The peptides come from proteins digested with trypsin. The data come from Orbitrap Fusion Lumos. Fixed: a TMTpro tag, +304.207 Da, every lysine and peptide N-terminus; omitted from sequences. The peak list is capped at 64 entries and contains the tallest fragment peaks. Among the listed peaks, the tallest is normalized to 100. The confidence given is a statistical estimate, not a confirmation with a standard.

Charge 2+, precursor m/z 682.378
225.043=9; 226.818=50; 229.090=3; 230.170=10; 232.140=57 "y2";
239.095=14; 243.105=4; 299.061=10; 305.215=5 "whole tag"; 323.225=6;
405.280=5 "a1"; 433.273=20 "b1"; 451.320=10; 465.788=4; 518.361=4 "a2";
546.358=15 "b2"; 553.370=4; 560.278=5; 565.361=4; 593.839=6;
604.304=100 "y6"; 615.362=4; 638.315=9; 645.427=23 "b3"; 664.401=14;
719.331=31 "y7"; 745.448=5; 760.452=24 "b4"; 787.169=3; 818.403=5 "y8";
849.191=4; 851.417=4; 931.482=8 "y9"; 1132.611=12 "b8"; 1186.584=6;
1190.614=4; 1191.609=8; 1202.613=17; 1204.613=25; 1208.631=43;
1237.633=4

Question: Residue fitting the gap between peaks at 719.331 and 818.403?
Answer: Peak-to-peak difference 99.072; matches valine (V), residue mass 99.068.

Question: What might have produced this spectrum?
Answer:
1. QLVN[Deamidated]GTVDGR, probability 99%

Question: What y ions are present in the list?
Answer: y2, y6, y7, y8 and y9.

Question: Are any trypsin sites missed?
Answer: Zero.

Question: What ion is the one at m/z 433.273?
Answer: The peak at m/z 433.273 is assigned to b1, which represents the first residue (Q), charge 1+.